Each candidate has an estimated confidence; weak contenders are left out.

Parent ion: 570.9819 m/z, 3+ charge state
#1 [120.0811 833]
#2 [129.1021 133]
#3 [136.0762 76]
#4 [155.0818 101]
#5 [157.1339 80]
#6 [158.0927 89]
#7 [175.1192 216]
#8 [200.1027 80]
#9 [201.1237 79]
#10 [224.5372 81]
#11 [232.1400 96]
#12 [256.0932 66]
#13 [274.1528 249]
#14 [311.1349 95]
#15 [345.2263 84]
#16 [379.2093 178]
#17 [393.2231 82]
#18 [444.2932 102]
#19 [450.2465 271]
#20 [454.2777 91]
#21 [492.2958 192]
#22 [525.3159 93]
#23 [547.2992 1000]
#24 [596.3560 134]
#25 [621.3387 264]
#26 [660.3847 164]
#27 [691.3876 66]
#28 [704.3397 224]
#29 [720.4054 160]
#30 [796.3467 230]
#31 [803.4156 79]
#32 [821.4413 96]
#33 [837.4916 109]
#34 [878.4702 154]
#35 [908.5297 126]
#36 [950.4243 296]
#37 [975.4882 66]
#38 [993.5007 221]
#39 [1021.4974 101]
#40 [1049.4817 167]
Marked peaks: {"y4": 454.2777, "y5 +A": 525.3159, "y6 +A": 596.3560, "y9 +GAL": 837.4916, "y10 +A": 908.5297, "b6": 704.3397, "b7 +V": 803.4156, "y1-H2O": 129.1021, "y2-NH3": 201.1237, "internal AGA": 200.1027, "internal AAHV": 379.2093, "internal LAAH": 393.2231, "imm. F": 120.0811}
Candidates:
#1 GDK[+57.0215]FQAVAGALAAHVAK | long shot, 20%
#2 [+57.0215]-GDKFQAVAGALAAHVAK | long shot, 15%
#3 something unlisted | likely, 65%
The doubt is over which residue is modified.
Measured neutral mass: 1709.924 Da

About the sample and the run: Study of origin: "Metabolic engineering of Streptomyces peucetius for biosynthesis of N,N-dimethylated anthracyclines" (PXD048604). The sample was sourced from Streptomyces peucetius subsp. caesius. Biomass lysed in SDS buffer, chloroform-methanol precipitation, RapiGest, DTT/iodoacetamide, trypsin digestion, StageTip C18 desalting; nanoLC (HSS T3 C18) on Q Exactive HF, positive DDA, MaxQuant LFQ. Proteolytic enzyme: trypsin. Fragmentation by HCD; spectra measured on Q Exactive HF.